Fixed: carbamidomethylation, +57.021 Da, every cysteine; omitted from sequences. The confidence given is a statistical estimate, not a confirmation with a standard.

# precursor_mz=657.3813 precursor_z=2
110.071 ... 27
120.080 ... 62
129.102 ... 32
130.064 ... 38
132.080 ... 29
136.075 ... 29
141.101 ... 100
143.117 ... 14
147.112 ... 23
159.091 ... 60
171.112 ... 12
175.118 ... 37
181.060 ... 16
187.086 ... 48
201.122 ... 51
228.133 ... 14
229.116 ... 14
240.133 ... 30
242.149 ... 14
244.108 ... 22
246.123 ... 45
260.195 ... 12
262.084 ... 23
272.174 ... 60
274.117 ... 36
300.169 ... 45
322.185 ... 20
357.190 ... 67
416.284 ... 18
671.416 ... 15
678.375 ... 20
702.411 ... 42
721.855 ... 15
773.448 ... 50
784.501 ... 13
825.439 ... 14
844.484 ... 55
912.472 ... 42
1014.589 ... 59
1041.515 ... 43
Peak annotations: {"y1": 147.11, "y2": 260.20, "y4": 416.28, "y8": 702.41, "y9": 773.45, "y10": 844.48, "y12": 1014.59, "b2": 300.17, "b3": 357.19, "y1-H2O": 129.10, "a2": 272.17, "AGV internal": 228.13, "GLA internal": 242.15, "immonium W": 159.09}
Candidate peptides:
1. LWGLAAGGTAGVIK (99%)
Formula: C61H100N16O16
Calculated mass: 1312.7503 Da
Matched intensity: 40%
From protein: FMN hydroxy acid dehydrogenase domain-containing protein (PTTT1_LOCUS47036, A0A8J9SF58)
Residues: 311-324

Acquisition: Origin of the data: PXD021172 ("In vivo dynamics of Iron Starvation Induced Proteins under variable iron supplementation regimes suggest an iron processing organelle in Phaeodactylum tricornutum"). Origin (species): Phaeodactylum tricornutum. Sample details: material: cells. Protein digestion was performed with trypsin. Analysis was carried out on Q Exactive Plus.